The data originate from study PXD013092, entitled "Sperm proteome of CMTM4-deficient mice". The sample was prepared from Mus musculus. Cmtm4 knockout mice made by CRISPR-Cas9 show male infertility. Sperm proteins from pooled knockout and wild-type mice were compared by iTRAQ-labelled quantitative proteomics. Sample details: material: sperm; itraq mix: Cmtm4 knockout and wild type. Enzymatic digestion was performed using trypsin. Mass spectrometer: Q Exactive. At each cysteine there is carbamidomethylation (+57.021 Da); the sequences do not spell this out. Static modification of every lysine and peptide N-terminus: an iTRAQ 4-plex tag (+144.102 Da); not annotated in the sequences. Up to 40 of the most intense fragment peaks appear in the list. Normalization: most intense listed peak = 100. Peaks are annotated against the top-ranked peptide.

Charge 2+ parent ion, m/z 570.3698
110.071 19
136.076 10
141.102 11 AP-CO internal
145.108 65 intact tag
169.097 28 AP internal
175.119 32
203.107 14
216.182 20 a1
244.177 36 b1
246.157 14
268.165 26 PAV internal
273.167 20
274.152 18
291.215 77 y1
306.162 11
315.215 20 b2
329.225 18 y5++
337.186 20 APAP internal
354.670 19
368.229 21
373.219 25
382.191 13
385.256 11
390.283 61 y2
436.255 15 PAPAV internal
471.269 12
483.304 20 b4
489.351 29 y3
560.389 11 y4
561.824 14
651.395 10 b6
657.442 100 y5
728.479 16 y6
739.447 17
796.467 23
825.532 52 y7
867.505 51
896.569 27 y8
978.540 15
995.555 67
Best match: VAPAPAVVK
Assignment confidence: almost certain, 99%
Modified residues: only the fixed ones | Elemental formula: C48[13C]6H94N12[15N]2O12 | Monoisotopic mass: 1138.7318 Da | Error: -5.9 ppm | Protein match: Large ribosomal subunit protein eL8 (Rpl7a, P12970) | Location: 12-20 | Protein's organism: Mus musculus | Residues whose order the peaks leave open: none